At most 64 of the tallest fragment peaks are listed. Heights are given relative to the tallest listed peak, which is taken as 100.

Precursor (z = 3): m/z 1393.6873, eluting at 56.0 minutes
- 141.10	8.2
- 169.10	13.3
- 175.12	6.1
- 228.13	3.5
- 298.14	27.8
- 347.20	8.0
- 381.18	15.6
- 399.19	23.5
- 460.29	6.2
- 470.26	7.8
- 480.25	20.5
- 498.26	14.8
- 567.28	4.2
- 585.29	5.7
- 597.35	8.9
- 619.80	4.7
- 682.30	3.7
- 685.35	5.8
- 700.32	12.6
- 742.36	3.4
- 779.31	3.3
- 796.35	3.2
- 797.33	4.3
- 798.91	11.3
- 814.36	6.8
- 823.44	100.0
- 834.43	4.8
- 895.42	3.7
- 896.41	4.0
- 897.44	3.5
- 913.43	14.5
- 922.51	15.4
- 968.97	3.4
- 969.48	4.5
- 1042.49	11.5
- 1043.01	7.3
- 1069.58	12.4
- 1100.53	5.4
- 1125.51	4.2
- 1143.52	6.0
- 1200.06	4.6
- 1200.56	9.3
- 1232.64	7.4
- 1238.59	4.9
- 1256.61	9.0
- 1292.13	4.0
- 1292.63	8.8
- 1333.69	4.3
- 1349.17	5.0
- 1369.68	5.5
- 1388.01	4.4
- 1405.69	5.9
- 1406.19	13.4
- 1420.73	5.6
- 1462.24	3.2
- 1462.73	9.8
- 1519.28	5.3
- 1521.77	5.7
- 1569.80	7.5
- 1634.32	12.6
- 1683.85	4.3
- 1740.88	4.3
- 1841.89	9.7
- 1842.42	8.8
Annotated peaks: 175.12 (y1 +R); 347.20 (y3 +TA); 460.29 (y4 +L); 597.35 (y5 +H); 823.44 (y7 +PE); 922.51 (y8 +V); 1069.58 (y9 +F); 1232.64 (y10 +Y); 1333.69 (y11 +T); 1420.73 (y12 +S); 1521.77 (y13 +T); 968.97 (y18 2+); 1200.06 (y22 2+); 1292.13 (y24 2+ +AL); 1405.69 (y26 2+ +NL); 1462.24 (y27 2+ +I); 169.10 (b2 +PA); 298.14 (b3 +E); 399.19 (b4 +T); 498.26 (b5 +V); 585.29 (b6 +S); 700.32 (b7 +D); 814.36 (b8 +N); 913.43 (b9 +V); 1143.52 (b11 +ET); 1256.61 (b12 +L); 1369.68 (b13 +I); 381.18 (b4-H2O); 480.25 (b5-H2O); 567.28 (b6-H2O); 682.30 (b7-H2O); 796.35 (b8-H2O); 797.33 (b8-NH3); 895.42 (b9-H2O); 896.41 (b9-NH3); 1125.51 (b11-H2O); 1238.59 (b12-H2O); 141.10 (a2); 470.26 (a5); 1388.01 (parent-NH3 3+); 228.13 (int(IN)); 969.48 (y18 2+ M+1); 1200.56 (y22 2+ M+1); 1292.63 (y24 2+ M+1); 1406.19 (y26 2+ M+1); 1462.73 (y27 2+ M+1)
Rank 1: PAETVSDNVETLINLALAEDFGSGDVTSTYFVPEHLTAR (99%)
Theoretical neutral mass: 4178.0332 Da
Share of listed intensity explained: 80%
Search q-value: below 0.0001
Protein: Probable nicotinate-nucleotide pyrophosphorylase [carboxylating] (Amuc_1263, B2URK3)
Stretches of unproven order: P1-A2, E10-T11, N14-L15, A16-L17, A18-F21, G22-V26, P33-E34, T37-A38

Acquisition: Material from Akkermansia muciniphila ATCC BAA-835 was analysed. Conditions of this sample: strain: MucT (ATCC BAA-835); material: cells; medium: basal medium; treatment: vehicle control; time: 21 h. The enzyme used for digestion was trypsin. Instrument used: Orbitrap Exploris 480. Fragmentation used: HCD.